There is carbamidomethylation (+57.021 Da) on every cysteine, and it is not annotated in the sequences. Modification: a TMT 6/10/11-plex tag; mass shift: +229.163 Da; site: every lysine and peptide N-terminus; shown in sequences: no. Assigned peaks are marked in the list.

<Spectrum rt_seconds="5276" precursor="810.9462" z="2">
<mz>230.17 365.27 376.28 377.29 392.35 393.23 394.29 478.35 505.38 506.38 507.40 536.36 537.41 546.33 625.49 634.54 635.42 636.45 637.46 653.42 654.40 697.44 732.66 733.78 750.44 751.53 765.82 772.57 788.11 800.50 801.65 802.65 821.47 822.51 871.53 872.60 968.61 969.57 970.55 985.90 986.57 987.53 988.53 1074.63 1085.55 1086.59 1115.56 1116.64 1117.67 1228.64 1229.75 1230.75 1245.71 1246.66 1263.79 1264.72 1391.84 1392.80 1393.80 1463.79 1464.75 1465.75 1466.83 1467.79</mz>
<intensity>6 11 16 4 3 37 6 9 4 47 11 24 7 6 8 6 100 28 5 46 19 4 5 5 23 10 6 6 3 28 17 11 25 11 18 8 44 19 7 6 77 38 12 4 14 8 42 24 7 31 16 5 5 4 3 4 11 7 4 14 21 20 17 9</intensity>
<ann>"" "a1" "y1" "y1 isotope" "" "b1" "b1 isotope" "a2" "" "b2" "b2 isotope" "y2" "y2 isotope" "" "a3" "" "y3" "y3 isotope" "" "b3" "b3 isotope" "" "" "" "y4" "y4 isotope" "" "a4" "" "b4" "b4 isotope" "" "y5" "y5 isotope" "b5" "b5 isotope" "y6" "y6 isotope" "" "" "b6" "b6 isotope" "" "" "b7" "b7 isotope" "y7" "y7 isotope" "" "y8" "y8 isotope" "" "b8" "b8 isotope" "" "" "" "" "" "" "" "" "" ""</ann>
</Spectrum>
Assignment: YLFFADVCK
Reliability: confident
Formula: C72[13C]8H119N13[15N]2O18S | Matched intensity: 80% | Bond coverage: 8 of 8 | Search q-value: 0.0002 | Protein's organism: Synechococcus elongatus | Precursor neutral mass: 1619.878 Da | Order not shown by the fragments: none

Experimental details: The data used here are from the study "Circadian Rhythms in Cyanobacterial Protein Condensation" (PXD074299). Taxonomy: Synechococcus elongatus PCC 7942 = FACHB-805. Recorded for this sample: strain: PCC 7942; time: dusk; extract: insoluble pellet fraction. The proteins underwent trypsin digestion. How were the spectra acquired? On Orbitrap Fusion Lumos, using CID. Fragment m/z values are accurate only to about 0.5.